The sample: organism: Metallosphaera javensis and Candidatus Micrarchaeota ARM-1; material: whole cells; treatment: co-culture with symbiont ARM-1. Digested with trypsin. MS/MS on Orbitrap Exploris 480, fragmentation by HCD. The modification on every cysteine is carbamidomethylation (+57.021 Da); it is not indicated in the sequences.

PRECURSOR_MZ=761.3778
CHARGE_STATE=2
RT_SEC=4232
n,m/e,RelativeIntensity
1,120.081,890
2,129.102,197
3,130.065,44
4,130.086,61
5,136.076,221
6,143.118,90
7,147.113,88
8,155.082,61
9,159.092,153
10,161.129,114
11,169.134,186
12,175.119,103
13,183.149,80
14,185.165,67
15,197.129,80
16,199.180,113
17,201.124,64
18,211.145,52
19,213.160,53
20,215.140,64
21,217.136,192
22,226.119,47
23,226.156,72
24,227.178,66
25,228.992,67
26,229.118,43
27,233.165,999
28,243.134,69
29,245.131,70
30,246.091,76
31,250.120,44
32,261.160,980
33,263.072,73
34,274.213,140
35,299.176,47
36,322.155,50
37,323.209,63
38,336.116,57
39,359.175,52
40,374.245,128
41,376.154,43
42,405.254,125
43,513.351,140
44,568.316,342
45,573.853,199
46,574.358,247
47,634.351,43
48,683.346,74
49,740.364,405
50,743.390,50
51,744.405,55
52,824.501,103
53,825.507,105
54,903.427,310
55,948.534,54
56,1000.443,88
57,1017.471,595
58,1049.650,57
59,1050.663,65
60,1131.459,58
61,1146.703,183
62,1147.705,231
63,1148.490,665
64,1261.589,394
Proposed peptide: unknown
Neutral mass: 1520.741 Da